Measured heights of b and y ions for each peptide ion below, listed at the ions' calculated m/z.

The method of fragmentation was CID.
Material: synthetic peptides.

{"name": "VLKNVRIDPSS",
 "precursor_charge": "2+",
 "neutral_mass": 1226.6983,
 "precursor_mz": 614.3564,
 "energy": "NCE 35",
 "ms2": [[193.082,1,"y2"],[213.160,2,"b2"],[290.135,36,"y3"],[341.255,2,"b3"],[355.737,1,"b6++"],[405.162,3,"y4"],[455.298,7,"b4"],[469.793,17,"b8++"],[508.280,47,"y9++"],[518.246,4,"y5"],[554.366,4,"b5"],[561.835,24,"b10++"],[564.822,9,"y10++"],[674.347,7,"y6"],[710.467,6,"b6"],[773.415,7,"y7"],[823.551,8,"b7"],[887.458,31,"y8"],[938.578,100,"b8"],[1015.553,12,"y9"]]}

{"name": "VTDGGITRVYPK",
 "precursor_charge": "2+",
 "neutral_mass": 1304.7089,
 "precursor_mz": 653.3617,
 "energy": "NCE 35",
 "ms2": [[201.123,3,"b2"],[244.166,30,"y2"],[316.150,2,"b3"],[373.172,7,"b4"],[382.227,2,"y6++"],[400.717,2,"b8++"],[407.229,11,"y3"],[430.193,1,"b5"],[438.769,3,"y7++"],[450.251,4,"b9++"],[467.279,4,"y8++"],[495.790,74,"y9++"],[506.297,5,"y4"],[531.783,6,"b10++"],[543.277,5,"b6"],[553.304,28,"y10++"],[580.309,10,"b11++"],[603.828,36,"y11++"],[644.325,59,"b7"],[662.398,7,"y5"],[763.446,22,"y6"],[800.426,13,"b8"],[876.530,6,"y7"],[899.495,22,"b9"],[933.552,12,"y8"],[990.573,9,"y9"],[1062.558,100,"b10"],[1105.600,18,"y10"],[1159.611,10,"b11"],[1206.648,1,"y11"]]}

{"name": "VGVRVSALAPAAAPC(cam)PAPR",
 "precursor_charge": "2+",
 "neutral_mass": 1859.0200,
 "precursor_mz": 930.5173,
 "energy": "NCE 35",
 "ms2": [[412.267,13,"b4"],[427.266,1,"b9++"],[440.262,10,"y4"],[455.732,2,"y9++"],[475.793,1,"b10++"],[511.335,3,"b5"],[539.777,2,"y11++"],[546.830,2,"b12++"],[582.348,2,"b13++"],[596.319,1,"y12++"],[598.367,3,"b6"],[600.292,1,"y5"],[631.837,2,"y13++"],[669.404,6,"b7"],[697.345,23,"y6"],[759.417,4,"b16++"],[768.382,11,"y7"],[782.488,13,"b8"],[794.935,4,"b17++"],[802.938,5,"y16++"],[839.419,9,"y8"],[843.461,3,"b18++"],[852.472,6,"y17++"],[853.525,26,"b9"],[880.983,3,"y18++"],[910.456,7,"y9"],[950.578,2,"b10"],[1007.509,100,"y10"],[1021.615,6,"b11"],[1078.546,53,"y11"],[1092.652,17,"b12"],[1163.690,46,"b13"],[1191.630,28,"y12"],[1260.742,2,"b14"],[1262.667,17,"y13"],[1349.699,33,"y14"],[1420.773,12,"b15"],[1448.768,30,"y15"],[1588.863,9,"b17"],[1685.916,2,"b18"],[1703.937,6,"y17"]]}

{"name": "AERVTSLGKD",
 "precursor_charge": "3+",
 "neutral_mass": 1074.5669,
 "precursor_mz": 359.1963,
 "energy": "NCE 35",
 "ms2": [[134.045,6,"y1"],[201.087,19,"b2"],[216.626,28,"y4++"],[228.632,8,"b4++"],[260.142,33,"y5++"],[262.140,3,"y2"],[279.156,58,"b5++"],[310.666,14,"y6++"],[319.161,100,"y3"],[322.672,28,"b6++"],[379.214,25,"b7++"],[432.245,56,"y4"],[438.251,42,"y8++"],[456.257,14,"b4"],[471.772,6,"b9++"],[502.772,53,"y9++"],[519.277,78,"y5"],[557.304,28,"b5"],[620.325,6,"y6"],[644.336,22,"b6"]]}

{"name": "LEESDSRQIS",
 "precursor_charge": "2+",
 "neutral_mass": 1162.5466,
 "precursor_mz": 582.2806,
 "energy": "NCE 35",
 "ms2": [[219.134,3,"y2"],[243.134,15,"b2"],[347.193,2,"y3"],[372.177,5,"b3"],[459.209,7,"b4"],[461.217,1,"y8++"],[473.217,36,"b8++"],[503.294,6,"y4"],[525.739,1,"y9++"],[529.759,100,"b9++"],[574.235,14,"b5"],[590.326,11,"y5"],[661.268,3,"b6"],[705.353,4,"y6"],[792.385,11,"y7"],[817.369,6,"b7"],[921.427,30,"y8"],[945.427,21,"b8"],[1058.511,1,"b9"]]}